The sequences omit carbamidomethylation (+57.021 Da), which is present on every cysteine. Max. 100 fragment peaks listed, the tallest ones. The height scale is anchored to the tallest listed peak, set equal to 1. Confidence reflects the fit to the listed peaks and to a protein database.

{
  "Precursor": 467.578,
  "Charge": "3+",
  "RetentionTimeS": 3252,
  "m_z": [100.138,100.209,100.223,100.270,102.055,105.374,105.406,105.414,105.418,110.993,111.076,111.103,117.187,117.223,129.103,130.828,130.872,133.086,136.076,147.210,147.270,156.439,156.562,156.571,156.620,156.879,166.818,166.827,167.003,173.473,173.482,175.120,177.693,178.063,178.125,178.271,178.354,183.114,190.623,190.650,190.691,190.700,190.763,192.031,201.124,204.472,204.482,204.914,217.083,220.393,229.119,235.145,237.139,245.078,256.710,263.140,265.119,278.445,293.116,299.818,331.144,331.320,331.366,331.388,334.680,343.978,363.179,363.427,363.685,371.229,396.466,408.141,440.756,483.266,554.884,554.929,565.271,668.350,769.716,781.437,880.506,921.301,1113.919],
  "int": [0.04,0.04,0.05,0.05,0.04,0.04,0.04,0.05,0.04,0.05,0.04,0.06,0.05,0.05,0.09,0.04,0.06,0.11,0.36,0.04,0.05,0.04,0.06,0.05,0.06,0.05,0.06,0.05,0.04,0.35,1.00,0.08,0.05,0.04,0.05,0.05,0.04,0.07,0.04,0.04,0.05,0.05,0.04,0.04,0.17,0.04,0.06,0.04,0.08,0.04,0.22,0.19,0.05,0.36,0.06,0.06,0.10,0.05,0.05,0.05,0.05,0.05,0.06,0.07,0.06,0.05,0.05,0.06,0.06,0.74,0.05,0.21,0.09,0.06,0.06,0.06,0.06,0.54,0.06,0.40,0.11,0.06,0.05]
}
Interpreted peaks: 102.06: Imm-E, 129.10: y1-18, 136.08: Imm-Y, 201.12: a2, 229.12: b2, 334.68: y6(2+), 408.14: int(DEY), 440.76: y8(2+), 483.27: y4, 668.35: y6, 781.44: y7, 880.51: y8
Match: LDEYVIGQHQAK, 90%
Formula: C62H97N17O20
Intensity explained: 28%
Cleavages seen: 5 of 11
Source protein: ATP-dependent Clp protease ATP-binding subunit ClpX (clpX, Q72CE7)
Protein's organism: Nitratidesulfovibrio vulgaris
Precursor neutral mass: 1399.712 Da

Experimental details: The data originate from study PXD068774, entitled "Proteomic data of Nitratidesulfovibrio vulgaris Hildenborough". The specimen is from Nitratidesulfovibrio vulgaris str. Hildenborough. Proteins were subjected to digestion with trypsin. Fragmentation by HCD; spectra measured on Orbitrap Fusion.